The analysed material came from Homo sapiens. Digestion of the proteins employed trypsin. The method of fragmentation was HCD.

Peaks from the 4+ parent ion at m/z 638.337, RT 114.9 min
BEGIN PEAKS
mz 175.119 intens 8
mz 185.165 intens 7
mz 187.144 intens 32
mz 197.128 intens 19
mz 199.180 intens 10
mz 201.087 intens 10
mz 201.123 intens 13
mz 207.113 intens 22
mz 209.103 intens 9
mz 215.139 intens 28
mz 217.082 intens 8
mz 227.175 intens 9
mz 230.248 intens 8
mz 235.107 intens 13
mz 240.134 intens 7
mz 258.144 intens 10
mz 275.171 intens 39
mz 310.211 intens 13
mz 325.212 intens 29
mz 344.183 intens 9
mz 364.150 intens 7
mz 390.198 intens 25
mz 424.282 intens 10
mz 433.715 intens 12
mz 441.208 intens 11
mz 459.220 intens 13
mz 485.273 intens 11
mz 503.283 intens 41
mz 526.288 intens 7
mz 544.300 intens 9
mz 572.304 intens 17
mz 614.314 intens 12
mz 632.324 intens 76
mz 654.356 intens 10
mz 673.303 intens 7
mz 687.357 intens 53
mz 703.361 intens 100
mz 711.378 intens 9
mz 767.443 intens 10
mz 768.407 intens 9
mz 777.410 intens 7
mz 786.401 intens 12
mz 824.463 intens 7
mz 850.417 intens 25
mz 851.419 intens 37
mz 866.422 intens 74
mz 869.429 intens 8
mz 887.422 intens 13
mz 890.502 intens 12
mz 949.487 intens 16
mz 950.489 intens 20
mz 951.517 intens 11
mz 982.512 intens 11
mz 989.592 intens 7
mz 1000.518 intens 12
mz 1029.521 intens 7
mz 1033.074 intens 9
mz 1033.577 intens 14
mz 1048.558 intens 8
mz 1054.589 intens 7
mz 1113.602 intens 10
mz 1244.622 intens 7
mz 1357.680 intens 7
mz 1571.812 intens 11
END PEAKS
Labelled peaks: 275.171 y_3 +GAK | 390.198 y_4 +D | 503.283 y_5 +I | 632.324 y_6 +E | 703.361 y_7 +A | 866.422 y_8 +Y | 433.715 y_8(2+) | 215.139 b_2 +LT | 544.300 b_5 +LSE | 1000.518 b_9 | 1113.602 b_10 +I | 1571.812 b_15 | 201.123 y_2-NH3 | 258.144 y_3-NH3 | 485.273 y_5-H2O | 614.314 y_6-H2O | 197.128 b_2-H2O | 310.211 b_3-H2O | 526.288 b_5-H2O | 869.429 b_8-H2O | 982.512 b_9-H2O | 777.410 b_15-H2O(2+) | 187.144 a_2 | 199.180 II-CO internal | 201.087 AE internal | 207.113 YA-CO internal | 217.082 SE internal | 227.175 II internal | 235.107 YA internal | 364.150 YAE internal
Ranking:
* LTLSELDDIIKN[Deamidated]ASGIYAEIDGAK | 95%
Chemical formula: C112H184N26O41; Theoretical neutral mass: 2549.3112 Da; Intensity explained: 60%; Cleavages seen: 11 of 23; From protein: Laminin subunit alpha-4 (LAMA4, Q16363); Position in protein: 546-569; Measured neutral mass: 2549.319 Da; Residues the ladder does not order: L1-T2, L3-E5, L6-I9, K11-G15, G22-K24